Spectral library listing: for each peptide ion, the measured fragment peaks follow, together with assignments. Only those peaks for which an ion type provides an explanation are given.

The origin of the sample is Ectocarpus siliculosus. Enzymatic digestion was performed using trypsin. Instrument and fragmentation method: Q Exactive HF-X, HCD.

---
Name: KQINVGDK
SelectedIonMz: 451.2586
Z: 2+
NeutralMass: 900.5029
MZ: [129.103,84.081,442.747,147.113,645.357,130.087,319.161,240.134,773.416,84.045,532.274,418.230,756.392,101.108,262.140,239.151,72.082,86.097,101.072,257.162,755.406,467.262,87.056,378.208,442.255,370.244]
RelativeIntensity: [100,89,32,27,24,16,15,15,13,13,12,9,9,8,8,8,6,6,6,5,5,4,4,4,3,3]
label: ["y1-H2O","Imm-K-NH3","p-NH3(2+)","y1","y6","y1-NH3","y3","b2-NH3","y7","Imm-Q-NH3","y5","y4","y7-NH3","a1","y2","b2-H2O","Imm-V","Imm-L/I","Imm-Q","b2","b7","b4-NH3","Imm-N","b7(2+)","p-H2O(2+)","b3"]
Confidence in the match: 99%

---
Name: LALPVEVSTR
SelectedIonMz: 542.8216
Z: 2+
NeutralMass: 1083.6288
MZ: [86.097,787.430,185.128,394.218,157.133,175.119,591.306,690.376,84.045]
RelativeIntensity: [100,40,39,30,23,18,15,8,7]
label: ["Imm-L/I","y7","b2","y7(2+)","a2","y1","y5","y6","Imm-E-H2O"]
Confidence in the match: 99%

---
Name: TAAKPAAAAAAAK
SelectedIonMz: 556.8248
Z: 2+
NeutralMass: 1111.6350
MZ: [129.103,741.426,200.140,173.092,147.113,84.082,145.098,244.129,218.150,371.217,435.267,453.246,377.217,412.735,130.087,382.209,360.225,289.187,311.172,940.557,240.134,573.339,506.304,869.523,644.376,753.430,372.226,431.262,271.176,470.781,502.299,101.108]
RelativeIntensity: [100,64,40,20,14,12,9,9,7,7,7,6,6,5,4,4,4,4,3,3,3,3,3,3,3,3,3,3,2,2,2,2]
label: ["y1-H2O","y9","y2-H2O","b2","y1","Imm-K-NH3","a2","b3","y2","y9(2+)","y10(2+)","int PAAAAA","b9(2+)","b10(2+)","y1-NH3","int PAAAA","y4","y3","int PAAA","y11","int PAA","y7","y12(2+)","y10","y8","b9","b4","y5","y3-H2O","y11(2+)","y6","Imm-K"]
Confidence in the match: 99%

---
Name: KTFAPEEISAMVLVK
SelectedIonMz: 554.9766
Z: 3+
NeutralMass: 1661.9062
MZ: [747.444,803.393,448.256,129.102,120.081,660.413,674.351,589.377,356.146,147.113,389.186,359.265,458.335,246.181,290.117,860.531,130.086,785.387,302.153,344.200,775.398,916.480,430.243,415.236]
RelativeIntensity: [100,92,49,41,40,36,36,34,30,25,25,23,21,19,17,15,15,15,11,9,8,8,7,7]
label: ["y7","b7","b4","y1-H2O","Imm-F","y6","b6","y5","int PEE","y1","int SAMV","y3","y4","y2","int SAM","y8","y1-NH3","b7-H2O","int AMV","int MVL","a7","b8","b4-H2O","int AMVL"]
Confidence in the match: 99%